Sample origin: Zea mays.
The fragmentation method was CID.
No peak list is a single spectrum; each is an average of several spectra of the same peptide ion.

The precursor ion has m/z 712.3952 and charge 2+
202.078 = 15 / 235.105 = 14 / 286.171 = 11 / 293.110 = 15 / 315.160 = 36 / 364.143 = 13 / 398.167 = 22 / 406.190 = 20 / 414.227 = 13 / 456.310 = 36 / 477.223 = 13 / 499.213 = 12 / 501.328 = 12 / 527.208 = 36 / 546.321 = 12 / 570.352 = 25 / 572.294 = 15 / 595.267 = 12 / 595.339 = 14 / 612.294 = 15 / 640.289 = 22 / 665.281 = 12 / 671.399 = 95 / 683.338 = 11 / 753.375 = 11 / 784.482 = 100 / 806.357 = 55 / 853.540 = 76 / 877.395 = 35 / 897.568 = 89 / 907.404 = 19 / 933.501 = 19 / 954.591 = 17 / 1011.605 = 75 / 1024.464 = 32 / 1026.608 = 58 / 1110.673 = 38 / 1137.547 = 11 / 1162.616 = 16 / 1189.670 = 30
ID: YAYELLTNPVLK
Chance of being right: 0.99
Modified residues: none
Chemical formula: C68H106N14O19
Cleavages seen: 7 of 11
Residues whose order the peaks leave open: Y1-A2, P9-K12
Annotated peaks: y4 at 456.310 | y5 at 570.352 | y6 at 671.399 | y7 at 784.482 | y8 at 897.568 | y9 at 1026.608 | y10 at 1189.670 | y10++ at 595.339 | b2 at 235.105 | b3 at 398.167 | b4 at 527.208 | b5 at 640.289 | b6 at 753.375 | a4 at 499.213 | a5 at 612.294 | internal YE at 293.110 | internal AYE at 364.143 | internal YEL at 406.190 | internal AYEL at 477.223